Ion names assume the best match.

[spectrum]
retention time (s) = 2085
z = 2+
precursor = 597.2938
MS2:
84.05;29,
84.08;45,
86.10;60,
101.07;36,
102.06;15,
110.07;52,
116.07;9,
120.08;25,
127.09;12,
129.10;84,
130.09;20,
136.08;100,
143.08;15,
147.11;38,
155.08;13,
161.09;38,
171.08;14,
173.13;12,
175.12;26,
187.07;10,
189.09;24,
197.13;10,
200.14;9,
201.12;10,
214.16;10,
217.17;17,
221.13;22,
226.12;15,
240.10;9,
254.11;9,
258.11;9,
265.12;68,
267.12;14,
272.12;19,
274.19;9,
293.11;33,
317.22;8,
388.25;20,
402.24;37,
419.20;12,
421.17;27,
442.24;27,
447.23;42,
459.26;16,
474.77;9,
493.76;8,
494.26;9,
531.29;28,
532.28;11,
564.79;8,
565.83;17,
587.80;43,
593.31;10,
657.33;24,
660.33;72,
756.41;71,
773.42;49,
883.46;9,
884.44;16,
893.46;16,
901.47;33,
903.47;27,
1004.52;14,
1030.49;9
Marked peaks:
- imm(E-H2O), 84.05
- imm(L/I), 86.10
- imm(Q), 101.07
- imm(E), 102.06
- imm(Y), 136.08
- y1, 175.12
- int EGA-H2O, 240.10
- int EGA, 258.11
- a2, 265.12
- y2, 274.19
- b2, 293.11
- y4, 402.24
- b3, 421.17
- y8-H2O++, 442.24
- y5, 531.29
- y6, 660.33
- y7, 773.42
- y8-H2O, 883.46
- y8-NH3, 884.44
- y8, 901.47
Suggested sequence: YEQIEEGAVR
Assignment confidence: 99%
PTMs: none
Elemental formula: C51H80N14O19
Mass error: +0.5 ppm
Bond coverage: 7 of 9
Species: Mus musculus
Neutral mass: 1192.573 Da
Order taken from the database: Y1-E2, G7-A8

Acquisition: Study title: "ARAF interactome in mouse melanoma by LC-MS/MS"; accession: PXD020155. The sample is from Mus musculus. Conditions of this sample: strain: NRAS-mutated mouse melanoma cells; material: cultured melanoma cells; medium: HAM F-12 with 10% fetal bovine serum; extract: anti-ARAF immunoprecipitation, on-bead tryptic digest. Proteolysis was carried out with trypsin. Instrument: Q Exactive HF-X, HCD.